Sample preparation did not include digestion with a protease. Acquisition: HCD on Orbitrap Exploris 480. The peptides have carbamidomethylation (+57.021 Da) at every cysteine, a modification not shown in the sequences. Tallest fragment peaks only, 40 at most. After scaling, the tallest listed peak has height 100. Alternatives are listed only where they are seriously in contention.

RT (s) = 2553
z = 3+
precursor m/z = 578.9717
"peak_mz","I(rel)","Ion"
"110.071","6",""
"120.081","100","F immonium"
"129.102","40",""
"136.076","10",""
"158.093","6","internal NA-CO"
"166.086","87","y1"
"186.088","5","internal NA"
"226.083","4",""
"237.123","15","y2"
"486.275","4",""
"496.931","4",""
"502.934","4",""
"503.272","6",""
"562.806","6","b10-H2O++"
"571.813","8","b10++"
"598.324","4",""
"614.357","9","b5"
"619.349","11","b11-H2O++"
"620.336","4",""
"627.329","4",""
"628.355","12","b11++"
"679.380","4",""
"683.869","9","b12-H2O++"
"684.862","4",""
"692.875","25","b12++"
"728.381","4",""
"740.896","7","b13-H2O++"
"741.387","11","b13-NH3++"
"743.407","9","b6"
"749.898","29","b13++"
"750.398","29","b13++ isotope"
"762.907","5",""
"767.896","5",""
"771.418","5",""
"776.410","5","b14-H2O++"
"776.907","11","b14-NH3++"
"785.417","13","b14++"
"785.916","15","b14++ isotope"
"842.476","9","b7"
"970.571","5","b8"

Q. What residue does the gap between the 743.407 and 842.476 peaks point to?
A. The two peaks differ by 99.069; this matches valine (V), residue mass 99.068.

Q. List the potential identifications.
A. ESIRKEVKGDLENAF (very high)

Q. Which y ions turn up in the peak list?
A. y1 and y2.

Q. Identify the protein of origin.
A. Annexin A2 (ANXA2, P07355), residues 242 to 256 (not unique: other genes encoding it, 1).